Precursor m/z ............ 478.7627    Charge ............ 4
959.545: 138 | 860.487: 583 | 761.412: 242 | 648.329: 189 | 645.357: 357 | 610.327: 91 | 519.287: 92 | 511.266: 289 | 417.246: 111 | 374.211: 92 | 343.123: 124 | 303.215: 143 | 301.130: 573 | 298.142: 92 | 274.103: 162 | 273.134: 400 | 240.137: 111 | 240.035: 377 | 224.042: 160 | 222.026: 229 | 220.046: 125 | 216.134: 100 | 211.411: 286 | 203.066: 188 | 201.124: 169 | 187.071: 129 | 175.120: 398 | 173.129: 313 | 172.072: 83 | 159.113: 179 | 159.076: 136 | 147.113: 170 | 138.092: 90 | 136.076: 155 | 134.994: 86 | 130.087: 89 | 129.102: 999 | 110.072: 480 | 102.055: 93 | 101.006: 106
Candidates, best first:
1. HYPLVINGEKIETDRK, probability 99%
PTMs: none; Chemical formula: C85H138N24O26; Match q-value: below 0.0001; Source protein: 1-pyrroline-5-carboxylate dehydrogenase (rocA, P39634); Protein's organism: Bacillus subtilis; Order not fixed by the main ion series: H1-Y2, P3-L4, I6-K10, T13-D14
Identified fragments: 147.113: y1, 303.215: y2, 519.287: y4, 648.329: y5, 761.412: y6, 301.130: b2, 511.266: b4, 610.327: b5, 129.102: y1-18, 130.087: y1-17, 273.134: a2, 102.055: Imm-E, 110.072: Imm-H, 136.076: Imm-Y

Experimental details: The sample was prepared from Bacillus subtilis subsp. subtilis str. 168. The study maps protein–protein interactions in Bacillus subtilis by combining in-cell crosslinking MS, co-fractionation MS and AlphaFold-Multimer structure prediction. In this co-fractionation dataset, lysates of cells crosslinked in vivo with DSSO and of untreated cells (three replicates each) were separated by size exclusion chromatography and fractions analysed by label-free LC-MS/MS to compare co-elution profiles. Recorded for this sample: strain: 168. The sample was digested using trypsin. Run on Q Exactive.